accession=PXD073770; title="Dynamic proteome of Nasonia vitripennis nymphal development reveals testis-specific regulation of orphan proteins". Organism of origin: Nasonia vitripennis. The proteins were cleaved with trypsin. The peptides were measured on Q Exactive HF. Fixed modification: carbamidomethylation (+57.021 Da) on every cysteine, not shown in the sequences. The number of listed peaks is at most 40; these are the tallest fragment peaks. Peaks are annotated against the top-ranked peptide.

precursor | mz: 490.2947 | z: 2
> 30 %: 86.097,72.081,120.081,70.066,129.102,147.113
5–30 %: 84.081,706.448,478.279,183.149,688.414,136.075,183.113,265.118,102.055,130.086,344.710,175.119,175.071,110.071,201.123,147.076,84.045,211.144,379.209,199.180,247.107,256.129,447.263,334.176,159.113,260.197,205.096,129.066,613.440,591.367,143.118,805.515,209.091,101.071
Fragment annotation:
y1	147.11
y2	260.20
y6	706.45
y7	805.52
b2	175.07
y1-H2O	129.10
y1-NH3	130.09
b3-H2O	256.13
a2	147.08
internal GIY	334.18
internal GIYL	447.26
immonium V	72.08
immonium K-NH3	84.08
immonium L/I	86.10
immonium Y	136.08
Candidate sequences:
#1 SSVGIYLIK (0.99)
Chemical formula: C46H78N10O13; Calculated mass: 978.5750 Da; Precursor error: -0.1 ppm; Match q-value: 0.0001; Measured neutral mass: 978.575 Da